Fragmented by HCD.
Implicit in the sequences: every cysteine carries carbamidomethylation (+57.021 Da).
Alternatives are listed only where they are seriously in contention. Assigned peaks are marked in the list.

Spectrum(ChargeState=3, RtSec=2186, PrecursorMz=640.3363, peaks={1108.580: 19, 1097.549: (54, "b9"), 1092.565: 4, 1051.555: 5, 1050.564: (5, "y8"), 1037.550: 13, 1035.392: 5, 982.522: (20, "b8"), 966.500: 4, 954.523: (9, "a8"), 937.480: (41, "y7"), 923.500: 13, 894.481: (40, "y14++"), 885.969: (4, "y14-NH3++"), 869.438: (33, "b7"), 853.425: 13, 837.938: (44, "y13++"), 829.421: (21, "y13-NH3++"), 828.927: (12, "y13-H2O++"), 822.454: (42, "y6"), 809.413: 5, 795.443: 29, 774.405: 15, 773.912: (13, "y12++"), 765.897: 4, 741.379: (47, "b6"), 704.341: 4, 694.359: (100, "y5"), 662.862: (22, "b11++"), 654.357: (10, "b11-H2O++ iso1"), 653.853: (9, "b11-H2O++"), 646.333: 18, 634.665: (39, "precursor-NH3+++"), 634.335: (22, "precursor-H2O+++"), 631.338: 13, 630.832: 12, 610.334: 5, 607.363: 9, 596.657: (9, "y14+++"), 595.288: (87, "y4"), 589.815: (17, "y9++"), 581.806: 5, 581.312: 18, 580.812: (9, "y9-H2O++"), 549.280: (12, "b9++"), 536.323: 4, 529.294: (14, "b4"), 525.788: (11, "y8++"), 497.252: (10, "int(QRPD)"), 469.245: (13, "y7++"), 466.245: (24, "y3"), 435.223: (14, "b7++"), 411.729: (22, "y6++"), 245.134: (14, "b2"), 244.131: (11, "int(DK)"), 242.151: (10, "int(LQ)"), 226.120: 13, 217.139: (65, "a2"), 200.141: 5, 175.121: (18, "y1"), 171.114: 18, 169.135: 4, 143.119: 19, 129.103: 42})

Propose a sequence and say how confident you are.
MLQRPDQLDKVEQYR
Conf.: very strong
Next best: none found